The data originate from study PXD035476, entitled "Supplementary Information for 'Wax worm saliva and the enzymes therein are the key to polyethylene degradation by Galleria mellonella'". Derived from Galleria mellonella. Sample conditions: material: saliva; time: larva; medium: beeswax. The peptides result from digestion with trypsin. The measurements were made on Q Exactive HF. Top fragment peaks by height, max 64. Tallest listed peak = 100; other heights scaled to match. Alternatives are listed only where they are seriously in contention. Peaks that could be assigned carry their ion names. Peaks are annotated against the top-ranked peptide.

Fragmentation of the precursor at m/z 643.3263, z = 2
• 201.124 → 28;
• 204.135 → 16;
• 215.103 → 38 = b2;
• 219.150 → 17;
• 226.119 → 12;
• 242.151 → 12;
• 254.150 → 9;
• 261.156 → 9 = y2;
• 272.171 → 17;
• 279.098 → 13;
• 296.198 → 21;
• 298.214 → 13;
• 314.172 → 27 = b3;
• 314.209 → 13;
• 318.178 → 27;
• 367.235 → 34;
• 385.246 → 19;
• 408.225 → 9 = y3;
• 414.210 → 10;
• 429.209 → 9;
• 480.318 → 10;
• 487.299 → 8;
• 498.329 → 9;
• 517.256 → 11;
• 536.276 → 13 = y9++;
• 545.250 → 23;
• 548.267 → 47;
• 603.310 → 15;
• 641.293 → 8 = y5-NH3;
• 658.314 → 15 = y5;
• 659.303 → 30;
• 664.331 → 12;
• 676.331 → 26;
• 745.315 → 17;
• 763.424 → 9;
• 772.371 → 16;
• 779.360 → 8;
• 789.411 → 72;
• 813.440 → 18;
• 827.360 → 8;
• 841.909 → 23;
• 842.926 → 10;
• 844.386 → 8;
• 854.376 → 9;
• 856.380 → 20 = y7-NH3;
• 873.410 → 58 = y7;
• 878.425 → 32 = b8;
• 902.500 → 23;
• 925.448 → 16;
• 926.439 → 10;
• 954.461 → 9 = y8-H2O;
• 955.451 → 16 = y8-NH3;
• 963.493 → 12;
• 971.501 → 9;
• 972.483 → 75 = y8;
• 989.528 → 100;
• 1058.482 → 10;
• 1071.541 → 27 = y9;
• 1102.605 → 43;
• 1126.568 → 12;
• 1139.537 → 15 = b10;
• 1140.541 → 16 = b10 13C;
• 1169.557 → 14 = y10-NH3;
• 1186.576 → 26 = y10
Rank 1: VDVVTNIDFNK plus a sodium ion in place of a proton (+21.982 Da), site not determined
Reliability: 90%
Organism: Galleria mellonella
Observed mass: 1284.638 Da